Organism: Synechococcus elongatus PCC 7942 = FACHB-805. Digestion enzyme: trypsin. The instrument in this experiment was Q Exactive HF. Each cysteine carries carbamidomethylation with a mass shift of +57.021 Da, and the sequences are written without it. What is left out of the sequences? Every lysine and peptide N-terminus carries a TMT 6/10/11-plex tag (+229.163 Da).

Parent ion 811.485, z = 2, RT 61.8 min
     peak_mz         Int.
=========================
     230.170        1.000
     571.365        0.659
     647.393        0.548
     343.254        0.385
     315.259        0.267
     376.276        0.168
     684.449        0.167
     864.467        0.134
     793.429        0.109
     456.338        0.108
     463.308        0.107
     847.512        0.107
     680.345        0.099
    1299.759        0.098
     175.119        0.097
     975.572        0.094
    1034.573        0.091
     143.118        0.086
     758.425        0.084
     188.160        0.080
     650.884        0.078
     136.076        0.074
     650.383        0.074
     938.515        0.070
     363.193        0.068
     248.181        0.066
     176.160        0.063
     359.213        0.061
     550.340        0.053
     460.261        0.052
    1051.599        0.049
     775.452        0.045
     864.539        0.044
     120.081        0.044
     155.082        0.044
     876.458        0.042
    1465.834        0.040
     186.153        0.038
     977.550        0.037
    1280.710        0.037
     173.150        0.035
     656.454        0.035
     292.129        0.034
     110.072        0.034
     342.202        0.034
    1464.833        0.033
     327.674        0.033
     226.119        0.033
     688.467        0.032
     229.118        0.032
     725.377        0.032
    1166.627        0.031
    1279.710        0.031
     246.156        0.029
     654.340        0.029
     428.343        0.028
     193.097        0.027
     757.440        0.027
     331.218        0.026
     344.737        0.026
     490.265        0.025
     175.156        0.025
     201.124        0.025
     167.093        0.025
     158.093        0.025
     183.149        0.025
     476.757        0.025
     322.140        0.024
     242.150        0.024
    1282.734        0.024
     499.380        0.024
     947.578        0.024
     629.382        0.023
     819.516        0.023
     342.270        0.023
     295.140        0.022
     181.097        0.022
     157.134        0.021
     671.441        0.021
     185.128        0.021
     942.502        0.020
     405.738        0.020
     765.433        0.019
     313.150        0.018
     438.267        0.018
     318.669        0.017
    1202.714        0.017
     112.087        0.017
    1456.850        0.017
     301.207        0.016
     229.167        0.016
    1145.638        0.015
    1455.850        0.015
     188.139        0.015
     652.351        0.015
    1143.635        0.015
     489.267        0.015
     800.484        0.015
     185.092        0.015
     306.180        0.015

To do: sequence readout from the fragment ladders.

Converting the precursor at m/z 811.485 (2+) to neutral mass gives 1620.955 Da.

y ladder, read from the C-terminal end, beginning with water plus a proton (19.018):
y1 376.276: +357.258 = K(+229.16)
y2 463.308: +87.032 = S
y3 550.340: +87.032 = S
y4 647.393: +97.053 = P
y5 775.452: +128.059 = Q
y6 938.515: +163.063 = Y
y7 1051.599: +113.084 = L/I
y8 1166.627: +115.028 = D
y9 1279.710: +113.083 = L/I
Beyond the last y ion, up to the whole peptide (MH+): 342.25 = L/I with the terminal +229.16

b ladder, starting at 1.007 for a proton, read from the N-terminus:
b1 343.254: +342.247 = L/I with the terminal +229.16
b2 456.338: +113.084 = L/I
b3 571.365: +115.027 = D
b4 684.449: +113.084 = L/I
b5 847.512: +163.063 = Y
b6 975.572: +128.060 = Q

The peptide in the match is IIDIYQPSSK, at 1620.949 Da by calculation. The steps do not tell L from I, so the letters chosen there are not shown by the ladders.

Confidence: very strong, 99%
Peak identities:
y_1 376.276
y_2 463.308
y_3 550.340
y_4 647.393
y_5 775.452
y_6 938.515
y_7 1051.599
y_8 1166.627
y_9 1279.710
b_1 343.254
b_2 456.338
b_3 571.365
b_4 684.449
b_5 847.512
b_6 975.572
y_4-H2O 629.382
y_5-H2O 757.440
y_5-NH3 758.425
y_7-NH3 1034.573
a_1 315.259
a_2 428.343
a_4 656.454
a_5 819.516
a_6 947.578
internal-PS 185.092
internal-ID-CO 201.124
internal-QP 226.119
internal-ID 229.118
internal-YQ 292.129
internal-QPS-H2O 295.140
internal-QPS 313.150
internal-IDI 342.202
Y immonium 136.076
intact tag 230.170
y_9 13C 1280.710